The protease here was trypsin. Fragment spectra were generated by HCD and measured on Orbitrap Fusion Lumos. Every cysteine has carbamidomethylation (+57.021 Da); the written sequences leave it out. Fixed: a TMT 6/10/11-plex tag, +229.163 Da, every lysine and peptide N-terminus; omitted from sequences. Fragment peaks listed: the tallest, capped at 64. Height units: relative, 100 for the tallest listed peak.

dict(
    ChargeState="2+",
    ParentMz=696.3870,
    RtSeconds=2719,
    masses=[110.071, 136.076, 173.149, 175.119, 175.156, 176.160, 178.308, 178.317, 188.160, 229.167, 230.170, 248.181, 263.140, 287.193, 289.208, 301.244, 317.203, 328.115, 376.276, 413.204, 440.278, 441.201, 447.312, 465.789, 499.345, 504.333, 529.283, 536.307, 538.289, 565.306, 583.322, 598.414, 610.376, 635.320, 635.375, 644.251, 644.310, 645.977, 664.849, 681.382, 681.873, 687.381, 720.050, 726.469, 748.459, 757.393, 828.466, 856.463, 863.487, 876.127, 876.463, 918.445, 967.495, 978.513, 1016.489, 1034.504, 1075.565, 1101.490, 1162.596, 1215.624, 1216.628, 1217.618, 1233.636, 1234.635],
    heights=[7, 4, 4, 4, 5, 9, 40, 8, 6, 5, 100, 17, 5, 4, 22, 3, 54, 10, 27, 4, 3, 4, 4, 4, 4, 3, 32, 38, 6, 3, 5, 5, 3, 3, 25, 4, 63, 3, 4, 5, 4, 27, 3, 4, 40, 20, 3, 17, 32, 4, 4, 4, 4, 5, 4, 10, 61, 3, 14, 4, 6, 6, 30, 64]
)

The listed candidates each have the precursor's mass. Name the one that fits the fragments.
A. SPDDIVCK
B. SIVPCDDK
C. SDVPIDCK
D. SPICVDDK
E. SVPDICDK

Answer: A

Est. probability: 99%
Marked peaks:
230.17	intact tag
644.31	b4
1075.57	y7
317.20	b1
748.46	y4
536.31	y2
529.28	b3
863.49	y5
376.28	y1
687.38	parent-H2O^2
635.38	y3
289.21	a1
757.39	b5
856.46	b6
328.12	PDD internal
538.29	y7^2
978.51	y6
441.20	PDDI internal
1016.49	b7
828.47	a6